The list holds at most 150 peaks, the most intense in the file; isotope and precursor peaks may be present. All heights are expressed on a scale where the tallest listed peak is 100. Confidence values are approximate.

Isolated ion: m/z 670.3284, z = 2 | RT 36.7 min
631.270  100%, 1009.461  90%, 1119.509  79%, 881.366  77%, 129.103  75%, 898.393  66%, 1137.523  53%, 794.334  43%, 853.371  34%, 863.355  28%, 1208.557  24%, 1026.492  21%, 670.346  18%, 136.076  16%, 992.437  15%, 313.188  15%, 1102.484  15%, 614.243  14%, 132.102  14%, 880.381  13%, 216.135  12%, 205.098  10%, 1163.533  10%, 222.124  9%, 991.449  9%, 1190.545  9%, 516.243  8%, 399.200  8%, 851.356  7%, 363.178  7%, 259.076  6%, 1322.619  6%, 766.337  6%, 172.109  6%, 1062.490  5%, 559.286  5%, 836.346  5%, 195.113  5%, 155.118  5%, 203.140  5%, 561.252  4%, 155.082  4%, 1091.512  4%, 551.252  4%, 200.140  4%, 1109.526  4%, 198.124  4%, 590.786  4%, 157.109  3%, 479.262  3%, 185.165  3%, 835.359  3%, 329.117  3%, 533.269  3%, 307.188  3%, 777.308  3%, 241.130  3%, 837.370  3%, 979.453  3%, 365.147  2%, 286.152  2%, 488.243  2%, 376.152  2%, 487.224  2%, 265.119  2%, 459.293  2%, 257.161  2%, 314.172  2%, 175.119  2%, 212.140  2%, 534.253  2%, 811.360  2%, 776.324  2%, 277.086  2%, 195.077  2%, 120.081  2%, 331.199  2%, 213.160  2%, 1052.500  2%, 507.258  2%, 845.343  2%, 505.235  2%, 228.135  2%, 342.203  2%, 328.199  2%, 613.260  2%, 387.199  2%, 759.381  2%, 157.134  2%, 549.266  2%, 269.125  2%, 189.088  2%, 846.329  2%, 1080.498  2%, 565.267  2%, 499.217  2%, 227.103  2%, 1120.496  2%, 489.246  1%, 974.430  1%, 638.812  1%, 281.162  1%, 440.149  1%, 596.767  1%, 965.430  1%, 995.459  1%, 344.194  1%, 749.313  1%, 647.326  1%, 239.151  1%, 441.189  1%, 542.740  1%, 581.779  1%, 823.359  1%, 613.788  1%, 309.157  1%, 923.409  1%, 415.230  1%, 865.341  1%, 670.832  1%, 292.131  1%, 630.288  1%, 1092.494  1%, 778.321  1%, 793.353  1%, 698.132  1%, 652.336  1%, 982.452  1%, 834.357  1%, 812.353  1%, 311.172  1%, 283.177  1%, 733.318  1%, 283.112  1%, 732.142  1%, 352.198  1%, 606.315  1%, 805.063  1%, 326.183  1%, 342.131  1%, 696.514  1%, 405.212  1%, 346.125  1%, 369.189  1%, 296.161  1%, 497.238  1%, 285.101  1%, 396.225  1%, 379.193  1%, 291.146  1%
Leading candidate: RETEDYSKQAL (confidence 0.99)
Mods: none; Monoisotopic mass: 1338.6416 Da; Bond coverage: 9 of 10; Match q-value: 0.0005; Source protein: Laminin subunit gamma-2 (LAMC2, Q13753); Taxon: Homo sapiens; Observed mass: 1338.642 Da; Residues whose order the peaks leave open: R1-E2
Interpreted peaks: [(132.102, "y1"), (136.076, "Imm-Y"), (198.124, "int. SK-H2O"), (203.140, "y2"), (216.135, "int. SK"), (257.161, "int. KQ"), (269.125, "b2-NH3"), (286.152, "b2"), (313.188, "y3-H2O"), (314.172, "y3-NH3"), (326.183, "int. SKQ-H2O"), (328.199, "int. KQA"), (331.199, "y3"), (344.194, "int. SKQ"), (346.125, "int. TED"), (369.189, "b3-H2O"), (387.199, "b3"), (415.230, "int. SKQA"), (441.189, "b7++"), (459.293, "y4"), (499.217, "b4-NH3"), (505.235, "b8++"), (507.258, "int. YSKQ"), (516.243, "b4"), (613.260, "b5-H2O"), (614.243, "b5-NH3"), (631.270, "b5"), (766.337, "a6"), (776.324, "b6-H2O"), (777.308, "b6-NH3"), (794.334, "b6"), (853.371, "a7"), (863.355, "b7-H2O"), (881.366, "b7"), (991.449, "b8-H2O"), (992.437, "b8-NH3"), (1009.461, "b8"), (1109.526, "a9"), (1119.509, "b9-H2O"), (1120.496, "b9-NH3"), (1137.523, "b9"), (1190.545, "b10-H2O"), (1208.557, "b10")]

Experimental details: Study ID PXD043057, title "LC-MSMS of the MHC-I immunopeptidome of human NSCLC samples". Species sampled: Homo sapiens. The peptides under study were measured in the absence of a protease digestion step. Note that the instrument was orbitrap.